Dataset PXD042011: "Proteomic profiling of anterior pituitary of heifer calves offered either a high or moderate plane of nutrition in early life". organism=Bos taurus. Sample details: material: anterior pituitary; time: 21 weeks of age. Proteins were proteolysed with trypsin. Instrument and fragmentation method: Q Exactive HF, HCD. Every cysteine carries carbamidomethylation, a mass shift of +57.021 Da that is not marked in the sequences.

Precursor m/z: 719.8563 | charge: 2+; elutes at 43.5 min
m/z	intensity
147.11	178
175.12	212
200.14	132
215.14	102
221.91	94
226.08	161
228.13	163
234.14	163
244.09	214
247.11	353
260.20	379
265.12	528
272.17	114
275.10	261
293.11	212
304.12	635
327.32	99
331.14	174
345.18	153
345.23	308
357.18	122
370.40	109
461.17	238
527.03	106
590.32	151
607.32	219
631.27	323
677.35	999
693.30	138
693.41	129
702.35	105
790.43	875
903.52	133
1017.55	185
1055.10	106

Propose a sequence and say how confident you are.
- EYENLISVQESK	0.99

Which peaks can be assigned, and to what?
y1 (147.11), int NL-CO (200.14), int EN-H2O (226.08), int NL (228.13), y2 (234.14), int EN (244.09), a2 (265.12), b2-H2O (275.10), b2 (293.11), y3-H2O (345.18), int ENL (357.18), y5 (590.32), b5-H2O (631.27), y6 (677.35), y7 (790.43), y8 (903.52), y9 (1017.55)

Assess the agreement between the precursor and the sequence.
The calculated value is m/z 719.8566, and the resulting error is -0.5 ppm.

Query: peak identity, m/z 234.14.
Ion y2 is the peak at m/z 234.14: the last 2 residues (SK), charge 1+.